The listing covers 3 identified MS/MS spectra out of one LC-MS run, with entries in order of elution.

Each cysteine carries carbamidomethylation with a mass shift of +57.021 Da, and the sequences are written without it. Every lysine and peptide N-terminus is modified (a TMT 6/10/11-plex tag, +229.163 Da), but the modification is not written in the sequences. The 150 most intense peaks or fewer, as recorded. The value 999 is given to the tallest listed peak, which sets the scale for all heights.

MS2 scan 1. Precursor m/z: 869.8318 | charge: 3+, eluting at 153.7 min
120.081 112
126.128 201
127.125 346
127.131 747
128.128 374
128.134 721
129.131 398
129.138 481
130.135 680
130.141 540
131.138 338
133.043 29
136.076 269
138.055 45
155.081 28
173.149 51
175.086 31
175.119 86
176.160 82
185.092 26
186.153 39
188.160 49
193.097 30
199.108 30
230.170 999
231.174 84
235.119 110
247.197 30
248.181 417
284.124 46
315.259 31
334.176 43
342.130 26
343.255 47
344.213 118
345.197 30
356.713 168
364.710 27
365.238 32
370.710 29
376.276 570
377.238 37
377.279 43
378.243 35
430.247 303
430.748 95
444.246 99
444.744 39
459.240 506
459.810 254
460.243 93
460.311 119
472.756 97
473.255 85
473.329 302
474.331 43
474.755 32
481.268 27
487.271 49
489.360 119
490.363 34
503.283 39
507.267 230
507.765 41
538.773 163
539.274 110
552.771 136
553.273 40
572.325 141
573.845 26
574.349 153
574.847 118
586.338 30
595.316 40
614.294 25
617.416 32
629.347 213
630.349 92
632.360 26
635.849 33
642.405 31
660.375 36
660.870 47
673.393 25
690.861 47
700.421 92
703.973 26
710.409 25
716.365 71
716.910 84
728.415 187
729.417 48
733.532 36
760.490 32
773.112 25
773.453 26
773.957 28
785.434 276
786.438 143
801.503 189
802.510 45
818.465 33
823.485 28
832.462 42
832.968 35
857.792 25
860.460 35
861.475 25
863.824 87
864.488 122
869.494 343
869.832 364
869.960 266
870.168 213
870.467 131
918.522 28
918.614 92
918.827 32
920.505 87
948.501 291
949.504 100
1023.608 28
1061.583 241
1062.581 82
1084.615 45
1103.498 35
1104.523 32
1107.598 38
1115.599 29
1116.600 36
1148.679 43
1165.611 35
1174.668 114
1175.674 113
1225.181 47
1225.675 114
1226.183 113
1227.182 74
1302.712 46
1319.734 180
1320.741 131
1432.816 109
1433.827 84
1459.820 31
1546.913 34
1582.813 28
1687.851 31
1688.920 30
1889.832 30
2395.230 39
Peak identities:
126.128  reporter ion
127.125  reporter ion
127.131  reporter ion
128.128  reporter ion
128.134  reporter ion
129.131  reporter ion
129.138  reporter ion
130.135  reporter ion
130.141  reporter ion
131.138  reporter ion
136.076  immonium Y
230.170  intact tag
231.174  intact tag M+1
334.176  GYL internal
344.213  b1
376.276  y1
377.279  y1 M+1
459.240  b2
459.810  y4^2
460.243  b2 M+1
460.311  y4^2 M+1
572.325  b3
574.349  y6^2
574.847  y6^2 M+1
629.347  b4
630.349  b4 M+1
660.375  y8^2
700.421  a5
710.409  b5-H2O
716.910  y9^2
728.415  b5
729.417  b5 M+1
733.532  y2
785.434  b6
786.438  b6 M+1
863.824  precursor-NH3^3
869.494  precursor^3
869.832  precursor^3 M+1
870.168  precursor^3 M+2
918.614  y4
920.505  a7
948.501  b7
949.504  b7 M+1
1061.583  b8
1062.581  b8 M+1
1107.598  b17-NH3^2
1174.668  b9
1175.674  b9 M+1
1302.712  y8-NH3
1319.734  y8
1320.741  y8 M+1
1432.816  y9
1433.827  y9 M+1
Best match: NDLGVGYLLIGDNDNAKK via the M+1 peak [99%]
Calculated mass: 2605.4684 Da; Order not shown by the fragments: G11-D12, N13-D14, N15-A16

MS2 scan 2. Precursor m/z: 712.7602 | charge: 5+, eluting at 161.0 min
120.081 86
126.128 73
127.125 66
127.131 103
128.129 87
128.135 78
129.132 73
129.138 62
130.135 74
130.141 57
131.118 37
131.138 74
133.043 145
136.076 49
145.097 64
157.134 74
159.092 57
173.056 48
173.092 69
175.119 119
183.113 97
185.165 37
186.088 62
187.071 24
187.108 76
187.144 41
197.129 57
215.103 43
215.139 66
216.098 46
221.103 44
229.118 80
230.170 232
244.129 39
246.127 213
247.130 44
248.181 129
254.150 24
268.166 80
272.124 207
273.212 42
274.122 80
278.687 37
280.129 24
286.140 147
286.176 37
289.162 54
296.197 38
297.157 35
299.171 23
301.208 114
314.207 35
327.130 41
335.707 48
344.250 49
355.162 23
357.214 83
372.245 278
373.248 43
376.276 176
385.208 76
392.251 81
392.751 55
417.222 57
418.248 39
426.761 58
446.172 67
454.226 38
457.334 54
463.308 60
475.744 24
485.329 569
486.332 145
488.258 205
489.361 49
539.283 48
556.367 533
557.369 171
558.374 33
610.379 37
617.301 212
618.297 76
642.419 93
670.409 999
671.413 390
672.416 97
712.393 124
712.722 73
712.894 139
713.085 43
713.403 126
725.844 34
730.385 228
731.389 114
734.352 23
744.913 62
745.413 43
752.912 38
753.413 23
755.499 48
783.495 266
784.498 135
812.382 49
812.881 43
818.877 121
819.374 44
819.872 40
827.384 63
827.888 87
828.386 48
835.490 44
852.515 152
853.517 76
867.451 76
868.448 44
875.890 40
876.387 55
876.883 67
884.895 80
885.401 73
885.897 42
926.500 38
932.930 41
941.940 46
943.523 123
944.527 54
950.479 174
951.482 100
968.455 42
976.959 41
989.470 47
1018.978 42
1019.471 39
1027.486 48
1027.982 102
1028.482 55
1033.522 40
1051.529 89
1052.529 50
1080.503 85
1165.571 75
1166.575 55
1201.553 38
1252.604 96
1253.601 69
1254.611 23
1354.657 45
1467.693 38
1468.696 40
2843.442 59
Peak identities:
126.128  reporter ion
127.125  reporter ion
127.131  reporter ion
128.129  reporter ion
128.135  reporter ion
129.132  reporter ion
129.138  reporter ion
130.135  reporter ion
130.141  reporter ion
131.138  reporter ion
133.043  immonium C(cam)
145.097  TA-CO internal
173.056  GD internal
173.092  TA internal
175.119  y1
186.088  AN internal
187.071  GE internal
187.108  DV-CO internal
187.144  IT-CO internal
197.129  IT-H2O internal
215.103  DV internal
215.139  IT internal
216.098  NT internal
229.118  ID internal
230.170  intact tag
246.127  LC-CO internal
247.130  LC-CO internal M+1
268.166  ITA-H2O internal
272.124  GDV internal
273.212  a1
274.122  LC internal
286.140  IGD internal
286.176  ITA internal
289.162  y2
296.197  VIT-H2O internal
299.171  LAN internal
301.208  b1
314.207  VIT internal
344.250  a2
372.245  b2
373.248  b2 M+1
385.208  IGDV internal
417.222  y3
446.172  CIGD internal
457.334  a3
475.744  y8-H2O^2
485.329  b3
486.332  b3 M+1
488.258  y4
556.367  b4
557.369  b4 M+1
558.374  b4 M+2
617.301  y5
642.419  a5
670.409  b5
671.413  b5 M+1
672.416  b5 M+2
730.385  y6
731.389  y6 M+1
755.499  a6
783.495  b6
784.498  b6 M+1
867.451  y7
868.448  y7 M+1
926.500  b7-NH3
943.523  b7
944.527  b7 M+1
950.479  y8-H2O
951.482  y8-H2O M+1
1051.529  y9-CH4SO
1052.529  y9-CH4SO M+1
1165.571  y10-CH4SO
1166.575  y10-CH4SO M+1
1252.604  y11-CH4SO
1253.601  y11-CH4SO M+1
1254.611  y11-CH4SO M+2
1467.693  y13-CH4SO
1468.696  y13-CH4SO M+1
Best match: AALANLCIGDVITAIDGENTSNM[Oxidation]THLEAQNR via the M+2 peak [98%]
Calculated mass: 3556.7453 Da; Order not shown by the fragments: I8-T24

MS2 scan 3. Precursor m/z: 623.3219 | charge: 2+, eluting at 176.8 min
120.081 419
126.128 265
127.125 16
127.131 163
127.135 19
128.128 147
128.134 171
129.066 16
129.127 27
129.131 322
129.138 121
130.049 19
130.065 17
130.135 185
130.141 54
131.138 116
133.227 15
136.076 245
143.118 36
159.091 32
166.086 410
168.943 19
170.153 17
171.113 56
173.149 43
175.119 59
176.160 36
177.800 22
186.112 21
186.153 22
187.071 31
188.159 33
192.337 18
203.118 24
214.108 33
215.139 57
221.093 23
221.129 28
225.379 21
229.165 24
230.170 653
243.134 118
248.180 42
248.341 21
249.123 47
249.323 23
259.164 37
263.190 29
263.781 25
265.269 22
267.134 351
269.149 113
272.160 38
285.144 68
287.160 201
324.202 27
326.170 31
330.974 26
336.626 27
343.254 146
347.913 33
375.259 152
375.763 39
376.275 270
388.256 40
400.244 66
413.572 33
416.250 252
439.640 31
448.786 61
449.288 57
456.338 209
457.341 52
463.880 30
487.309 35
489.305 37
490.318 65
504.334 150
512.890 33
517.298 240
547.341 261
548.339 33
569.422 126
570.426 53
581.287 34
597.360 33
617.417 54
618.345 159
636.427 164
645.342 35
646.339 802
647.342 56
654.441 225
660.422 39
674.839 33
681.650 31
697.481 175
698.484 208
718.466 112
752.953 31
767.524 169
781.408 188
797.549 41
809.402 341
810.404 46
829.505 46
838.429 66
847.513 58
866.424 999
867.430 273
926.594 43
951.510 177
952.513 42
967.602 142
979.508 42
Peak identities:
120.081  immonium F
126.128  reporter ion
127.125  reporter ion
127.131  reporter ion
127.135  reporter ion
128.128  reporter ion
128.134  reporter ion
129.127  reporter ion
129.131  reporter ion
129.138  reporter ion
130.135  reporter ion
130.141  reporter ion
131.138  reporter ion
136.076  immonium Y
143.118  GL-CO internal
159.091  immonium W
166.086  y1
171.113  GL internal
215.139  LT internal
221.093  YG internal
230.170  intact tag
249.123  y2-H2O
267.134  y2
272.160  GLT internal
388.256  a1
416.250  b1
489.305  a2
517.298  b2
618.345  a3
646.339  b3
647.342  b3 M+1
781.408  a4
809.402  b4
810.404  b4 M+1
838.429  a5
866.424  b5
867.430  b5 M+1
951.510  a6
952.513  a6 M+1
979.508  b6
Best match: WTEYGLTF [99%]
Calculated mass: 1244.6280 Da; Termini: one end was not made by the enzyme; Order not shown by the fragments: none

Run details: Biological source: Homo sapiens. Sample conditions: material: lung tissue; clinical group: never-smoker lung adenocarcinoma without EGFR or ALK alteration; extract: tryptic peptides, high-pH reversed-phase fraction, global proteome; fraction: 5. Protease used: trypsin. Run on Q Exactive, fragmented with HCD.